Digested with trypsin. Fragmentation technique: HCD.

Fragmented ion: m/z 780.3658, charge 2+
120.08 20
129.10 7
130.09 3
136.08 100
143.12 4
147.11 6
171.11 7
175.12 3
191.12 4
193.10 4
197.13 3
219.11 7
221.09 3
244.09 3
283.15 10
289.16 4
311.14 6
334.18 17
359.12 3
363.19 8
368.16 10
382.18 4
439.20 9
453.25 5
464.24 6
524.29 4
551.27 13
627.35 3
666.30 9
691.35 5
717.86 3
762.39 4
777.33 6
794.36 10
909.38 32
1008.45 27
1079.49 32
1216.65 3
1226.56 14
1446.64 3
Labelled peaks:
120.08 imm. F
129.10 y1-H2O
130.09 y1-NH3
136.08 imm. Y
143.12 a2
147.11 y1
171.11 b2
191.12 int. FA-CO
193.10 int. GY-CO
219.11 int. FA
221.09 int. GY
244.09 int. DQ
283.15 int. YF-CO
311.14 int. YF
334.18 b3
359.12 int. DQD
363.19 y3
368.16 int. GYF
382.18 int. YFA
439.20 int. GYFA
464.24 y4
551.27 y5
666.30 y6
777.33 y7-NH3
794.36 y7
909.38 y8
1008.45 y9
1079.49 y10
1226.56 y11
1446.64 y13
Plausible peptides:
1. LGYFAVDQDSTSEK (confident)
PTMs: none | Formula: C68H102N16O26 | Theoretical neutral mass: 1558.7151 Da | Mass error: +1.2 ppm | Matched intensity: 91% | Backbone bonds with an ion: 12 of 13 | Order taken from the database: S12-E13